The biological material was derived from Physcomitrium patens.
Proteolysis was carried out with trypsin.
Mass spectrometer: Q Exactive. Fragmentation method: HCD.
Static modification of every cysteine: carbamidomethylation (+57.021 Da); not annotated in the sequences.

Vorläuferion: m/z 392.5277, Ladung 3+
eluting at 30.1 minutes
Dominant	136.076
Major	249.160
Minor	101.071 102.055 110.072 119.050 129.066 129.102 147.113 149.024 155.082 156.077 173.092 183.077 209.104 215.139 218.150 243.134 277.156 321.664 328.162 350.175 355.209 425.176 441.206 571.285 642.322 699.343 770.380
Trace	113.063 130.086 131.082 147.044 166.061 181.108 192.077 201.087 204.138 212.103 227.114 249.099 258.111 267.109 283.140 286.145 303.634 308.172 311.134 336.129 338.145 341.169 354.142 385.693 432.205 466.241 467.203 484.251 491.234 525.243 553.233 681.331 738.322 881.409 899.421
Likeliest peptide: YIEAGASEHAK [0.99]
Modifications: none
Calculated mass: 1174.5619 Da
Bond coverage: 9 of 10
Residues whose order the peaks leave open: Y1-I2
Fragment annotation:
y(1) 147.113
y(2) 218.150
y(3) 355.209
y(4) 484.251
y(5) 571.285
y(5)++ 286.145
y(6) 642.322
y(6)++ 321.664
y(7) 699.343
y(7)++ 350.175
y(8) 770.380
y(8)++ 385.693
y(9) 899.421
b(2) 277.156
y(1)-H2O 129.102
y(1)-NH3 130.086
y(4)-H2O 466.241
y(7)-H2O 681.331
y(7)-H2O++ 341.169
y(9)-H2O 881.409
y(9)-H2O++ 441.206
a(2) 249.160
internal AG-CO 101.071
internal AG 129.066
internal EA-CO 173.092
internal HA-CO 181.108
internal EA-H2O 183.077
internal EA 201.087
internal HA 209.104
internal IE-CO 215.139
internal IE 243.134
internal EH-H2O 249.099
internal EAG 258.111
internal EH 267.109
internal SEH-H2O 336.129
internal EHA 338.145
internal SEH 354.142
internal ASEH 425.176
imm. E 102.055
imm. H 110.072
imm. Y 136.076